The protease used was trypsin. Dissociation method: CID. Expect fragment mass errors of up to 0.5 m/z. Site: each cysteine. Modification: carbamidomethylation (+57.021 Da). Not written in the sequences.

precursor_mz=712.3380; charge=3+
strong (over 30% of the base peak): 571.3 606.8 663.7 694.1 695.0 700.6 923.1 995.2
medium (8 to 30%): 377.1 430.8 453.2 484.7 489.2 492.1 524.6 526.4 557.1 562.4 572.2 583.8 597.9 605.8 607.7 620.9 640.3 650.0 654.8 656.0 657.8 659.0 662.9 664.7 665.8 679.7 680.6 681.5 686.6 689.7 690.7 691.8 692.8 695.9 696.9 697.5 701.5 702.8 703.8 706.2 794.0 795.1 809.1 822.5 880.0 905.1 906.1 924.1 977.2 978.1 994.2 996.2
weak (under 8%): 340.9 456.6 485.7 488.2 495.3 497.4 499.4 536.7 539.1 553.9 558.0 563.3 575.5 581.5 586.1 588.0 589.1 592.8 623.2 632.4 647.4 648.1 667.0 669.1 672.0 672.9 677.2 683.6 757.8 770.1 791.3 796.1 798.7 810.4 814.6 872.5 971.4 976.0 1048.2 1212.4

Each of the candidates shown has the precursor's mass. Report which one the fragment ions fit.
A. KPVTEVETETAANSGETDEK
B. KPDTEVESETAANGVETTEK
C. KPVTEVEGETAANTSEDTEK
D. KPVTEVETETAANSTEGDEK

The answer is C. How many b and y ions does each candidate match? 11 for A, 9 for B, 22 for C and 7 for D.

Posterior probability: 99%
Annotated peaks: 377.1 is y(3)+; 492.1 is y(4)+; 809.1 is y(7)+; 923.1 is y(8)+; 994.2 is y(9)+; 583.8 is y(11)++; 648.1 is y(12)++; 571.3 is b(11)++; 1212.4 is b(12)+; 606.8 is b(12)++; 663.7 is b(13)++; 757.8 is b(15)++; 822.5 is b(16)++; 880.0 is b(17)++; 995.2 is b(19)++; 977.2 is y(9)-NH3+; 654.8 is b(13)-H2O++; 906.1 is y(17)++ or y(8)-NH3+; 924.1 is y(8)+ 13C; 978.1 is y(9)-NH3+ 13C